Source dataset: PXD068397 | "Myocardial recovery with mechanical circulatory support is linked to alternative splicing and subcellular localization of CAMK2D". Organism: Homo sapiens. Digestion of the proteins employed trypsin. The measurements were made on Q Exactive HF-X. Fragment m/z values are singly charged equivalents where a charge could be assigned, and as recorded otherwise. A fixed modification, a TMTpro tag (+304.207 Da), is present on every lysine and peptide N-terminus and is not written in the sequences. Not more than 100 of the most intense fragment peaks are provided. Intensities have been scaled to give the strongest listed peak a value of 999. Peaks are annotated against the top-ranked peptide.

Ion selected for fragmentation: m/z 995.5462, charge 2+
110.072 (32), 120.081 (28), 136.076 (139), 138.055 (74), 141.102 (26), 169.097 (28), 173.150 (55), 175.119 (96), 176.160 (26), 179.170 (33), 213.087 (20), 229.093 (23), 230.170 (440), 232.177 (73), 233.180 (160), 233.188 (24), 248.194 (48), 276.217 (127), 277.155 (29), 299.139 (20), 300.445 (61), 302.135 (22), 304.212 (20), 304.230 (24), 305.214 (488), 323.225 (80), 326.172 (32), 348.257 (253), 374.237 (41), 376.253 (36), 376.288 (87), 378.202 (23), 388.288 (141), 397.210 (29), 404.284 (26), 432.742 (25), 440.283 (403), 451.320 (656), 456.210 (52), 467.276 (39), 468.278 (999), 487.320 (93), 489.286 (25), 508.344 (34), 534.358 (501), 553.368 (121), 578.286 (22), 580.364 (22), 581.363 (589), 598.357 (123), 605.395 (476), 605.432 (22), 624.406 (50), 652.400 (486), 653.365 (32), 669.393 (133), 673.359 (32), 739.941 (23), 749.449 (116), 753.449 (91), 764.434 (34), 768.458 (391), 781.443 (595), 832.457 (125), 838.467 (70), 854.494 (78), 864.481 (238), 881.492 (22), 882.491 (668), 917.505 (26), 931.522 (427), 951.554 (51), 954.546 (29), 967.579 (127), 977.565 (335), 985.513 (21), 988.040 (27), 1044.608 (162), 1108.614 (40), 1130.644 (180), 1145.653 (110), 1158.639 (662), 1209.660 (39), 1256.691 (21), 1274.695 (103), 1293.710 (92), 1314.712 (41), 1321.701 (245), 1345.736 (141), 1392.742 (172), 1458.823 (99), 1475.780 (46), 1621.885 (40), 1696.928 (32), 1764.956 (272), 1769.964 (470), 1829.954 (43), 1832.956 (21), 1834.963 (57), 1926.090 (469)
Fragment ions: 468.278 (b1) | 882.491 (b5) | 1158.639 (b7) | 451.320 (y1) | 781.443 (b4) | 581.363 (b2) | 534.358 (y2-CH4SO) | 305.214 (tag ion) | 652.400 (b3) | 605.395 (y3-CH4SO) | 931.522 (y5-CH4SO) | 440.283 (a1) | 768.458 (y4-CH4SO) | 977.565 (b6-H2O) | 1321.701 (b8) | 864.481 (b5-H2O) | 1130.644 (a7) | 1392.742 (b9) | 1044.608 (y6-CH4SO) | 1345.736 (y9-CH4SO) | 136.076 (Imm-Y) | 669.393 (y3) | 832.457 (y4) | 598.357 (y2) | 553.368 (a2) | 1145.653 (y7-CH4SO) | 1274.695 (y8-CH4SO) | 1458.823 (y10-CH4SO) | 1293.710 (a8) | 753.449 (a4) | 854.494 (a5) | 624.406 (a3) | 1475.780 (b10-CH4SO) | 1108.614 (y6) | 1209.660 (y7) | 277.155 (int. LY) | 378.202 (int. TLY) | 302.135 (int. AET)
Peptide: YLAETLYYAM[+15.9949]K (almost certain)
Calculated mass: 1989.0778 Da; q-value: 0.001; Termini: one end was not made by the enzyme